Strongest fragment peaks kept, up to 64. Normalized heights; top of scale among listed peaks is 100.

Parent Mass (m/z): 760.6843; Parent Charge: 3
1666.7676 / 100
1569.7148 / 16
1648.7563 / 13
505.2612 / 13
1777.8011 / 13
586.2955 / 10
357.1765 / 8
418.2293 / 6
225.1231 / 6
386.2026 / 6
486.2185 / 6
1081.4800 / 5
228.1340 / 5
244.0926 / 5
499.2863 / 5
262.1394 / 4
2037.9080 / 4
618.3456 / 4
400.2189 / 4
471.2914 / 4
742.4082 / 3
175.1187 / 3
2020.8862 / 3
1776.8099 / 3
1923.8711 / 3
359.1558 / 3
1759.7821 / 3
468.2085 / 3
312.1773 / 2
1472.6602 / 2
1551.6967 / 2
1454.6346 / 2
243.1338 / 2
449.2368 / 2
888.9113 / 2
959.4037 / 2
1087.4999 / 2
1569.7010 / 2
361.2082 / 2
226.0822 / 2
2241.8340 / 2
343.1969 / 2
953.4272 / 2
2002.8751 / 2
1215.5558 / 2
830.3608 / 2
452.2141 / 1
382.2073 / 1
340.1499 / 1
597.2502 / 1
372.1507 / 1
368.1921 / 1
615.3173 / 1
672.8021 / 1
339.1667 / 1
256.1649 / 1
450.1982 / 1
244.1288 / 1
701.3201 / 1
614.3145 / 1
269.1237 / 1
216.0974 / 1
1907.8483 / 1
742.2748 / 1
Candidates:
  [+42.0106]-SLNEQPPQEQKEEDHHHR - 99%
Elemental formula: C94H142N32O35
Calculated monoisotopic mass: 2279.0315 Da
Bonds covered: 16 of 17
Protein: ABC uptake transporter, ATP-binding protein (NVIE_024160, A0A060HT69)
Position in protein: 2-19
Organism: Nitrososphaera viennensis
Measured neutral mass: 2279.031 Da
Annotated peaks:
175.1187 y1
216.0974 NE-CO internal
225.1231 y3++
226.0822 NE-H2O internal
228.1340 LN internal
243.1338 b2
244.0926 NE internal
312.1773 y2
339.1667 b3-H2O
340.1499 b3-NH3
357.1765 b3
368.1921 EQK-H2O internal
372.1507 NEQ internal
386.2026 EQK internal
449.2368 y3
452.2141 EQPP internal
468.2085 b4-H2O
486.2185 b4
586.2955 y4
597.2502 b5-NH3
672.8021 y10++
701.3201 y5
830.3608 y6
888.9113 y14-H2O++
953.4272 y15-H2O++
959.4037 y7
1087.4999 y8
1215.5558 y9
1472.6602 y11
1551.6967 y12-H2O
1569.7148 y12
1648.7563 y13-H2O
1666.7676 y13
1776.8099 y14-H2O
1777.8011 y14-NH3
1923.8711 y15
2020.8862 y16-NH3
2037.9080 y16

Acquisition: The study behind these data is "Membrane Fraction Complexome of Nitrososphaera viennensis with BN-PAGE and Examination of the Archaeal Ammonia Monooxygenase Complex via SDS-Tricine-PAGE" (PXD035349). Origin (species): Nitrososphaera viennensis EN76. Conditions of this sample: strain: EN76; material: membrane fraction; medium: freshwater medium with ammonium chloride and pyruvate; setting: continuous bioreactor culture; extract: n-dodecyl-beta-D-maltoside solubilised membrane proteins, gel bands. Protease for the digest: trypsin. For these measurements the instrument was Q Exactive HF. Fragments with a clear isotope pattern were recalculated as singly charged ions.